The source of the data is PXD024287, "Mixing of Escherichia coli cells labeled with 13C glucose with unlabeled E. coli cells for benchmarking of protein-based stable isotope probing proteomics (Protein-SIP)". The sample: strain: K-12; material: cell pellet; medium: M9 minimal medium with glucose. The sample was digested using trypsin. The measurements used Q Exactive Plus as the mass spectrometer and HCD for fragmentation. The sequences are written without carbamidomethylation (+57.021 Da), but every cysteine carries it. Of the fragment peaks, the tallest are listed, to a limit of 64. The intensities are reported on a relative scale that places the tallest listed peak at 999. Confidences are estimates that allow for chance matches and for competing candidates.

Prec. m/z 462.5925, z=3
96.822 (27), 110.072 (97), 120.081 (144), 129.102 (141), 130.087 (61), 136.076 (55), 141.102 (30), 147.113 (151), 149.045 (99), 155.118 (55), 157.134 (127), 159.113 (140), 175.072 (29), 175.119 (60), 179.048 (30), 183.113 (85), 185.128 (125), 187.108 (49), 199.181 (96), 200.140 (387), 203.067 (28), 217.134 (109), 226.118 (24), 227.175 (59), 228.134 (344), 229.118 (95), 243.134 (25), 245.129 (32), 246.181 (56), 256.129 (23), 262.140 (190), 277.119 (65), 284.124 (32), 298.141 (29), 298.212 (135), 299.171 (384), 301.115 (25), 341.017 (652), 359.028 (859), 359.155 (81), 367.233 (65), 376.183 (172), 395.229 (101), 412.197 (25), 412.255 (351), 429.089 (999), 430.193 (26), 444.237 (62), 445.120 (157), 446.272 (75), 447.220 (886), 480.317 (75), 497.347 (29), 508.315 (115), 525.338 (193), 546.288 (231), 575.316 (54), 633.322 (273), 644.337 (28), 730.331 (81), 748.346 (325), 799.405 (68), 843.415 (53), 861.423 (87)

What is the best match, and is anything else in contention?
NLALLLDSVANDK (confident)

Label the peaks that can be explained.
y1-H2O 129.102, y1-NH3 130.087, y1 147.113, int(LA-CO) 157.134, int(SV-CO) 159.113, int(DS-CO) 175.072, int(LA) 185.128, int(SV) 187.108, int(LL-CO) 199.181, a2 200.140, int(DS) 203.067, int(LL) 227.175, b2 228.134, int(LD) 229.118, y2 262.140, int(LAL) 298.212, b3 299.171, int(AND) 301.115, y3-NH3 359.155, y3 376.183, b4-NH3 395.229, b4 412.255, y4-NH3 430.193, y4 447.220, a5 497.347, b5-NH3 508.315, b5 525.338, y5 546.288, y6 633.322, y7-H2O 730.331, y7 748.346, y8-H2O 843.415, y8 861.423

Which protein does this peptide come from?
Cytosol non-specific dipeptidase (pepD, P15288), residues 297 to 309.

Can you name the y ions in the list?
y1, y2, y3, y4, y5, y6, y7 and y8.